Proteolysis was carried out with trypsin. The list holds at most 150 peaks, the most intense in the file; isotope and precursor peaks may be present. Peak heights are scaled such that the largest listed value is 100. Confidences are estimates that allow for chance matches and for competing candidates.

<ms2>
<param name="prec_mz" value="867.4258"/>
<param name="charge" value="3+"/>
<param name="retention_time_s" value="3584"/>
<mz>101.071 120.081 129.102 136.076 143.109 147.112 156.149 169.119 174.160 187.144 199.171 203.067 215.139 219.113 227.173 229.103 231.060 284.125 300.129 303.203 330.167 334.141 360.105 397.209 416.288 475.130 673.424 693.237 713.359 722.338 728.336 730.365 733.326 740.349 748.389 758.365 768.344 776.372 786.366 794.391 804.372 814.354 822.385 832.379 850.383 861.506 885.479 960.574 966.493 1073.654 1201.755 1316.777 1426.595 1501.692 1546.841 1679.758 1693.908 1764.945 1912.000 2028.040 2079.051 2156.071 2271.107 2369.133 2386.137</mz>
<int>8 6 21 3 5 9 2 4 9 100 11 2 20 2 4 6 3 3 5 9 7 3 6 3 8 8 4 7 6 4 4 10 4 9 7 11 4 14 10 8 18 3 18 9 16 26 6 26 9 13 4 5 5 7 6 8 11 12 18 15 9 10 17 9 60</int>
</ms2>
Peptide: TLDDEDFAFDDDKIVSTASVLGVK - high, 99%
Mods: none | Precursor mass error: +0.6 ppm | Explained intensity: 60% | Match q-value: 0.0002 | Precursor neutral mass: 2599.256 Da | Order taken from the database: T1-L2, E5-D6, S16-T17, A18-V20, G22-V23
Marked peaks: immonium F (120.081), y1-H2O (129.102), y1 (147.112), a2 (187.144), internal-DD-CO (203.067), b2 (215.139), internal-FA (219.113), internal-DD (231.060), y3 (303.203), b3 (330.167), internal-DFA (334.141), internal-DDE (360.105), y4 (416.288), internal-DDED (475.130), y7 (673.424), y9 (861.506), y10 (960.574), y11 (1073.654), y12 (1201.755), y13 (1316.777), y15 (1546.841), y16 (1693.908), y17 (1764.945), y18 (1912.000), y20 (2156.071), y21 (2271.107), y22-NH3 (2369.133), y22 (2386.137)